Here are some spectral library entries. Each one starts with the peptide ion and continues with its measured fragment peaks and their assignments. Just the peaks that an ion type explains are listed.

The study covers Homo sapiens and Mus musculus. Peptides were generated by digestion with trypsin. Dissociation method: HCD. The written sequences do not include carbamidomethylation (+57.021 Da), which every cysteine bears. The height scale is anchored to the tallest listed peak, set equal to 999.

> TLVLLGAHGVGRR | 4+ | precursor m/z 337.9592
{110.071, 456} <Imm-H>, {112.087, 83} <Imm-R-NH3>, {175.119, 361} <y1+>, {187.144, 999} <a2+>, {215.139, 155} <b2+>,
{332.686, 108} <y6-NH3++>, {341.198, 130} <y6++>, {396.711, 95} <y8-NH3++>, {405.228, 526} <y8++>, {453.261, 172} <y9-NH3++>,
{461.770, 827} <y9++>, {518.312, 394} <y10++>, {527.304, 66} <y5-NH3+>
Est. probability: 99%